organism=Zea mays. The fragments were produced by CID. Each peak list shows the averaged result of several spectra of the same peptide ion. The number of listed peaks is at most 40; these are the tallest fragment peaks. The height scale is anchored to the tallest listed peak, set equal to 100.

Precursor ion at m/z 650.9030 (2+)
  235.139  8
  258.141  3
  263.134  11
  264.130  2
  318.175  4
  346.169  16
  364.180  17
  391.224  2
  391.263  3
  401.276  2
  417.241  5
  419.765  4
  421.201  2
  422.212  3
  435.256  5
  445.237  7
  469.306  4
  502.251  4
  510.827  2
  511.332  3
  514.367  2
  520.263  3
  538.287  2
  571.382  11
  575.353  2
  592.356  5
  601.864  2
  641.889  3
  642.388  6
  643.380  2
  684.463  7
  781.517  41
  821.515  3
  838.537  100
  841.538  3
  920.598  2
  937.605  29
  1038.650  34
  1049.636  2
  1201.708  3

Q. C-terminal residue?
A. R (arginine).

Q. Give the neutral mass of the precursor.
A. 1299.791 Da [(m/z − 1.00728) × 2].

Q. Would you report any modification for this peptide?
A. No, there is none to report.

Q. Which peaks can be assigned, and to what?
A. 235.139 a2; 258.141 TVG internal; 263.134 b2; 346.169 b3-18; 364.180 b3; 391.263 y7(2+); 401.276 y3; 419.765 y8(2+); 421.201 YTVG internal; 445.237 b4-18; 469.306 y9(2+); 502.251 b5-18; 510.827 y10-18(2+); 511.332 y10-18(2+) iso1; 514.367 y4; 520.263 b5; 571.382 y5; 592.356 y11-18(2+); 641.889 precursor-18(2+); 642.388 precursor-17(2+); 684.463 y6; 781.517 y7; 821.515 y8-17; 838.537 y8; 937.605 y9; 1038.650 y10; 1201.708 y11

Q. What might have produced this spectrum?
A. VYTVGPLGLLLR (prob. 99%)